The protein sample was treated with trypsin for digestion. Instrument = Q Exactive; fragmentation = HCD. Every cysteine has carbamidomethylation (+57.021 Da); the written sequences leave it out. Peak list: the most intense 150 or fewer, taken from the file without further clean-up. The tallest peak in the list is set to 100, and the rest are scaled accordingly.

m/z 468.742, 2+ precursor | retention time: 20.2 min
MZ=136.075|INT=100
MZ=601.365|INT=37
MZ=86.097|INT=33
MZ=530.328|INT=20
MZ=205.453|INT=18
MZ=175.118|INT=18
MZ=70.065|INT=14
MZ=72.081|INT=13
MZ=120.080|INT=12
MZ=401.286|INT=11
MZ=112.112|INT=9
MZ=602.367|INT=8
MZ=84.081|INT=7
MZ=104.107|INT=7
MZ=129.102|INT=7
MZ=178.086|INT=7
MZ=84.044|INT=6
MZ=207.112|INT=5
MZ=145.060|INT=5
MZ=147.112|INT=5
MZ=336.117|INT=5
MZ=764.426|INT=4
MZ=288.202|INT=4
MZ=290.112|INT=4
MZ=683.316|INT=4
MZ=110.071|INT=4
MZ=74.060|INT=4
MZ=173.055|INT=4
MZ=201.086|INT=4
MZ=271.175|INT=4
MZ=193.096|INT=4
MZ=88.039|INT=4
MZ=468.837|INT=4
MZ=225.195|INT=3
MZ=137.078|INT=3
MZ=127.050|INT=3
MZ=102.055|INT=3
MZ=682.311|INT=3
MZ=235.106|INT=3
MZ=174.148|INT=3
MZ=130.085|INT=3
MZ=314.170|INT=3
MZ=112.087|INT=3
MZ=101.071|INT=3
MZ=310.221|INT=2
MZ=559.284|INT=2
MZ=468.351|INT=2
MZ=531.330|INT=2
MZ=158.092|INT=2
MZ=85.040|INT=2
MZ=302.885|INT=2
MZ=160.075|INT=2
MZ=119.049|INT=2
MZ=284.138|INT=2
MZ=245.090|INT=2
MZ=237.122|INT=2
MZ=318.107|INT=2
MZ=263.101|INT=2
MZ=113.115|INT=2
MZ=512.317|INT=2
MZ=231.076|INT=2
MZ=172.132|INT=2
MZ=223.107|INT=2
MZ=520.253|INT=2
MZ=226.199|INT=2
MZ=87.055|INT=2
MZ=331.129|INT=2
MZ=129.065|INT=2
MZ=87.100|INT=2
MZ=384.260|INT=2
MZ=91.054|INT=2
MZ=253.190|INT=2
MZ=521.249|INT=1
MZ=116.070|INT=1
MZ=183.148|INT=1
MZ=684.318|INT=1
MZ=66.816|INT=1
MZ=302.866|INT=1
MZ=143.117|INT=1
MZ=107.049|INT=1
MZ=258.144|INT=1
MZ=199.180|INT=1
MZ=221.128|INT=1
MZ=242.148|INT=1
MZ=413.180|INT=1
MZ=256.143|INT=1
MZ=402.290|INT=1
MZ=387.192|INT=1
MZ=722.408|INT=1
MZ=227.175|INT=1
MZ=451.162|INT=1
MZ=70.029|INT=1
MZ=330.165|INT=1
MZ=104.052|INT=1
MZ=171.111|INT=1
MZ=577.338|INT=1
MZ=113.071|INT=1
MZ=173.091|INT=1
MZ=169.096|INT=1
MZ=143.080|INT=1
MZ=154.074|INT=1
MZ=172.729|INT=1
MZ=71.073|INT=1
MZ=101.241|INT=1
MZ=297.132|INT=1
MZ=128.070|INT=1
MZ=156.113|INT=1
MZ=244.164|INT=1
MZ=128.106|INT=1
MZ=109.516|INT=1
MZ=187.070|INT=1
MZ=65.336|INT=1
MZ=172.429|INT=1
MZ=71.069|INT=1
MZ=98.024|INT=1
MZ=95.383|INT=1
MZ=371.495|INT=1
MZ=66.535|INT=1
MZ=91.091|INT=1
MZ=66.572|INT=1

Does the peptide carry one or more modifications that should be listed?
Yep: deamidation on Q5.

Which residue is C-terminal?
R, arginine.

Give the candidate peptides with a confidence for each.
DGYAQ[+0.9840]ILR
Confidence: firm, 99%
Lower-ranked matches: none

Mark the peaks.
86.097 (L/I immonium); 87.100 (L/I immonium M+1); 88.039 (a1); 112.087 (R-NH3 immonium); 136.075 (Y immonium); 137.078 (Y immonium M+1); 145.060 (a2); 158.092 (y1-NH3); 173.055 (b2); 173.091 (internal AQ[+0.9840]-CO); 175.118 (y1); 199.180 (internal IL-CO); 201.086 (internal AQ[+0.9840]); 207.112 (internal YA-CO); 227.175 (internal IL); 235.106 (internal YA); 271.175 (y2-NH3); 288.202 (y2); 314.170 (internal AQ[+0.9840]I); 318.107 (b3-H2O); 336.117 (b3); 384.260 (y3-NH3); 401.286 (y3); 402.290 (y3 M+1); 512.317 (y4-H2O); 530.328 (y4); 531.330 (y4 M+1); 601.365 (y5); 602.367 (y5 M+1); 764.426 (y6)

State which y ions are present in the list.
y1, y2, y3, y4, y5 and y6.

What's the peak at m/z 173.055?
m/z 173.055 is b2: the first 2 residues (DG), charge 1+.